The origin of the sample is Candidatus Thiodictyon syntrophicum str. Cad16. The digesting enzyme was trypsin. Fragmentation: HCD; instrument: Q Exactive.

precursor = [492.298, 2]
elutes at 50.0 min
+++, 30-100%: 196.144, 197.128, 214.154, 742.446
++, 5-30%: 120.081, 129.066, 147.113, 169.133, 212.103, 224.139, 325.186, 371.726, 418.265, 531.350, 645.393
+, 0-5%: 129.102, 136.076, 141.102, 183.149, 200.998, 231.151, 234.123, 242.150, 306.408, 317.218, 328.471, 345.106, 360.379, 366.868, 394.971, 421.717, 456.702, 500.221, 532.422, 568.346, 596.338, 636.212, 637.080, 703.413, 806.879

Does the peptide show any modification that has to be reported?
No reportable modification.

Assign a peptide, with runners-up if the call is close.
QIPNLTGLK (0.99)

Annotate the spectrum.
- 129.10: y1-H2O
- 147.11: y1
- 212.10: internal PN
- 214.15: a2
- 224.14: b2-H2O
- 242.15: b2
- 317.22: y3
- 325.19: internal IPN
- 371.73: y7++
- 418.27: y4
- 531.35: y5
- 596.34: internal PNLTGL
- 645.39: y6
- 742.45: y7

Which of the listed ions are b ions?
b2.

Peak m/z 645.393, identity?
m/z 645.393 is assigned as y6, that is, the last 6 residues (NLTGLK), charge 1+.

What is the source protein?
Acetolactate synthase (THSYN_27935, A0A2K8UFY2), residues 514 to 522.

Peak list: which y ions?
y1, y3, y4, y5, y6 and y7.